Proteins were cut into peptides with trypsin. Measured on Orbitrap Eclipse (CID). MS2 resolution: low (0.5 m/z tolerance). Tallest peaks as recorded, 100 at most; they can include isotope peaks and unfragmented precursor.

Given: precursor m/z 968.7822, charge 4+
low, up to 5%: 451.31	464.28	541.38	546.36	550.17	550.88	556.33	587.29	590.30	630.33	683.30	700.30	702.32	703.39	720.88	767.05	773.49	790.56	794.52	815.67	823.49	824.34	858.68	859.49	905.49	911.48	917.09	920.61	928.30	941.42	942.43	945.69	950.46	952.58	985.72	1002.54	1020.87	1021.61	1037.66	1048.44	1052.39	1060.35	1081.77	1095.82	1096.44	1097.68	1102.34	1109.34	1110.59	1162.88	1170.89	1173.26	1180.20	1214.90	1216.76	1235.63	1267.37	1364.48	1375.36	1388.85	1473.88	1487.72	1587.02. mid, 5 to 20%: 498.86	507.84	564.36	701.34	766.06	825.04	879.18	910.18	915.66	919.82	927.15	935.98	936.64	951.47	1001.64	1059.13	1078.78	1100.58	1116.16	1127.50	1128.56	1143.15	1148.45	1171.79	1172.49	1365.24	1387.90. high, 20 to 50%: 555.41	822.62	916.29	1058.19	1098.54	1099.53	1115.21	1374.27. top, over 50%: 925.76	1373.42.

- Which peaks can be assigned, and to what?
  587.29  y7
700.30  y8 +I
1098.54  y12
766.06  y13++ +K(tmtpro)
822.62  y14++ +L
935.98  y16++ +NI
985.72  y17++ +V
1078.78  y19++ +DA
1143.15  y20++ +E
1216.76  y21++ +F
1373.42  y24++ +PDT
630.33  b3 +(tmtpro)-THS
701.34  b4 +A
1127.50  b8
564.36  b8++
925.76  b20+++
498.86  b7-H2O++
555.41  b8-H2O++
916.29  b14++ or y24+++
1001.64  y11 or b16++
1115.21  b18++ or b26+++
1171.79  b19++ or b28+++
702.32  b4 iso1
1099.53  y12 iso1
1128.56  b8 iso1

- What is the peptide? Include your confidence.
  (tmtpro)-THSAPESIPDTFEDAVNILK(tmtpro)PSTIIGVAGAGR
ID confidence: 0.99

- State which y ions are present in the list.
  y7, y8, y12, y13, y14, y16, y17, y19, y20, y21 and y24.